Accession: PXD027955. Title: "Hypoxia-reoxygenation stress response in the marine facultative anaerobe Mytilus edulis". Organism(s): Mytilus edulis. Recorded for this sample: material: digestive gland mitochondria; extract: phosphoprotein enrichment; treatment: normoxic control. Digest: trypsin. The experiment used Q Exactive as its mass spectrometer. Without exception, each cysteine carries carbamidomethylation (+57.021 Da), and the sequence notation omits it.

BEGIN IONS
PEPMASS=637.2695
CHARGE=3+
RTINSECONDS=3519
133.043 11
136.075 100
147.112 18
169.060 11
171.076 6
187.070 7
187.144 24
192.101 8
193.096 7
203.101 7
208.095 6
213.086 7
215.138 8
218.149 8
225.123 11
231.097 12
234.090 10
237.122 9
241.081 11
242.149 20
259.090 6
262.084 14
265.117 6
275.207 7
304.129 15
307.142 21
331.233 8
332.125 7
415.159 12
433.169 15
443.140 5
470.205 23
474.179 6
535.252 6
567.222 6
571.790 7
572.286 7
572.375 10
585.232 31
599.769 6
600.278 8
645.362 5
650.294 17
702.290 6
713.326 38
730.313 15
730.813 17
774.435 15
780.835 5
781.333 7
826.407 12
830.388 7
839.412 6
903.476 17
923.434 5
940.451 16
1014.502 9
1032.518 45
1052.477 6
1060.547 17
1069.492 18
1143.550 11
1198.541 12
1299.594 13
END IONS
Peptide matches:
#1 EGYTCTEENIKDYCK, probability 0.99
PTMs: only the fixed ones
Formula: C79H120N20O31S2
Theoretical neutral mass: 1908.7870 Da
Error: -0.2 ppm
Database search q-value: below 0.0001
Residues the ladder does not order: E1-G2
Interpreted peaks:
136.075	immonium Y
713.326	y5+
585.232	y4+
470.205	y3+
307.142	y2+
147.112	y1+
1069.492	y8+
650.294	y10++
730.813	y11++ iso1
940.451	y7+
730.313	y11++
433.169	b4-H2O+
262.084	internal-TC
1299.594	y10+
1198.541	y9+
231.097	internal-TE
826.407	y6+
133.043	immonium C(cam)
241.081	internal-EE-H2O
169.060	b2-H2O+
234.090	internal-TC-CO
237.122	internal-YT-CO
213.086	internal-TE-H2O
781.333	y12++ iso1
187.070	b2+
203.101	internal-TE-CO
332.125	b3-H2O+
567.222	y4-H2O+
474.179	internal-TEEN
265.117	internal-YT
1052.477	y8-NH3+
259.090	internal-EE
599.769	y9++
535.252	y8++
923.434	y7-NH3+
780.835	y12++